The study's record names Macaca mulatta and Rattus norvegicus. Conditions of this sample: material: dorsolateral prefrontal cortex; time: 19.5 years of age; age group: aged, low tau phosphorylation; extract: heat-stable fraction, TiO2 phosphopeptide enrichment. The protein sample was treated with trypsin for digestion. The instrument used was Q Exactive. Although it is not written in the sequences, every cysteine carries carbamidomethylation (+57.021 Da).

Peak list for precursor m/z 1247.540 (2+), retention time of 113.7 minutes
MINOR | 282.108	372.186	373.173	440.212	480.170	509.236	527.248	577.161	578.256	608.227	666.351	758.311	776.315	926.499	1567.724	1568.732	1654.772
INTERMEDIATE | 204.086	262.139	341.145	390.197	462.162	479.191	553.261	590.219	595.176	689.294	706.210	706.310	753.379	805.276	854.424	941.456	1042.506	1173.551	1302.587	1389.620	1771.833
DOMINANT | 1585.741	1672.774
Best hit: QSS[+79.9663]PDQVSPVSEMTSTSLYQDK (prob. 0.80) or QS[+79.9663]SPDQVSPVSEMTSTSLYQDK (prob. 0.20)
The site of the modification is ambiguous.
Assignments under the best match: {"262.139": "y2", "390.197": "y3", "553.261": "y4", "666.351": "y5", "753.379": "y6", "854.424": "y7", "941.456": "y8", "1042.506": "y9", "1173.551": "y10", "1302.587": "y11", "1389.620": "y12", "1585.741": "y14", "1672.774": "y15", "1771.833": "y16", "595.176": "b5", "372.186": "y3-H2O", "373.173": "y3-NH3", "1567.724": "y14-H2O", "1654.772": "y15-H2O", "577.161": "b5-H2O", "706.210": "b6-NH3", "805.276": "b7-NH3", "341.145": "internal PDQ", "440.212": "internal PDQV", "527.248": "internal PDQVS", "1568.732": "y14-H2O 13C"}